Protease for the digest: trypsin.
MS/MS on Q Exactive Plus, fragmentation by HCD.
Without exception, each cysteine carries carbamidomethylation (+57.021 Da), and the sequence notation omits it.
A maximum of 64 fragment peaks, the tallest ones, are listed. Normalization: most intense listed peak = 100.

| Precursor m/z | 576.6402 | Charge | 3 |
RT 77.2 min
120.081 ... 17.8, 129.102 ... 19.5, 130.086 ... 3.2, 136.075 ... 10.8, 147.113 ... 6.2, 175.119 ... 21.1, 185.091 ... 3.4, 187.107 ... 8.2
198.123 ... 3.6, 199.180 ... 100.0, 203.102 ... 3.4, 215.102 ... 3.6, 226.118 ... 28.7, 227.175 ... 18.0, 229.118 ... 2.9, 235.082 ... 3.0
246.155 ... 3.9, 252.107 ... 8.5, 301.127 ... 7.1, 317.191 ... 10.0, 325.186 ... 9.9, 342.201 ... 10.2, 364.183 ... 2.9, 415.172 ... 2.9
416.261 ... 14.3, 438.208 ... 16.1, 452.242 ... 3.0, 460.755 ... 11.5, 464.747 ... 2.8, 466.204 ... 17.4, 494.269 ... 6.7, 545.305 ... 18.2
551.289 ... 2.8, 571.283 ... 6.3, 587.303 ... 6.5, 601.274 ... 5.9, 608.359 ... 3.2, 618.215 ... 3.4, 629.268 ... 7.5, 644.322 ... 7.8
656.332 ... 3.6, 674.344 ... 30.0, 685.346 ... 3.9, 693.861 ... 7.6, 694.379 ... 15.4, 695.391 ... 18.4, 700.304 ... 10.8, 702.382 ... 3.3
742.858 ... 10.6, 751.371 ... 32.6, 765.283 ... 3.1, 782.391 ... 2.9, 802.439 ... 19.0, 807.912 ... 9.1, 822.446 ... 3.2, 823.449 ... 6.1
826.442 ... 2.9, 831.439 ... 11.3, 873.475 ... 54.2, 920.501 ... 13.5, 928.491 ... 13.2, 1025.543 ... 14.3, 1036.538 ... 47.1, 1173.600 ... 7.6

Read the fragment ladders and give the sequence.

Precursor record: m/z 576.6402 | charge 3+ | neutral mass 1726.899 Da.

y ions, from the C-terminus, starting at water plus a proton (19.018):
y1 175.119: +156.101 = R
y2 246.155: +71.036 = A
y3 317.191: +71.036 = A
y4 416.261: +99.070 = V
y5 545.305: +129.044 = E
y6 674.344: +129.039 = E
y7 802.439: +128.095 = K
y8 873.475: +71.036 = A
y9 1036.538: +163.063 = Y
y10 1173.600: +137.062 = H
Gap between the last y ion and the whole peptide (MH+): 554.31 = a gap that this step does not resolve

Reading the b ions from the N-terminus, with a proton (1.007) as the start:
b2 227.175: +226.168 = tentatively L/I + L/I
b3 342.201: +115.026 = D

Joining the ladders at b 342.201 and y 1173.600: 213.11 = a gap that could be G + R, or N + V

Together the steps give <226.168>D<213.11>HYAKEEVAAR, with each open stretch written as its mass.

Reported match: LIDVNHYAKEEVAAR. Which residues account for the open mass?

Gap 226.168 -> LI (226.168)
Gap 213.11 -> VN (213.111)
Its calculated mass is 1726.900 Da, and the precursor gives 1726.899.

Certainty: very high
Fragment ions: 136.075 [immonium Y], 175.119 [y1], 187.107 [int. DV-CO], 199.180 [a2], 215.102 [int. DV], 227.175 [b2], 229.118 [int. ID], 246.155 [y2], 252.107 [int. NH], 301.127 [int. HY], 317.191 [y3], 342.201 [b3], 415.172 [int. NHY], 416.261 [y4], 466.204 [int. DVNH], 545.305 [y5], 587.303 [y10^2+], 644.322 [y11^2+], 656.332 [y6-H2O], 674.344 [y6], 685.346 [y12-NH3^2+], 693.861 [y12^2+], 742.858 [y13-NH3^2+], 751.371 [y13^2+], 802.439 [y7], 807.912 [y14^2+], 873.475 [y8], 1036.538 [y9], 1173.600 [y10]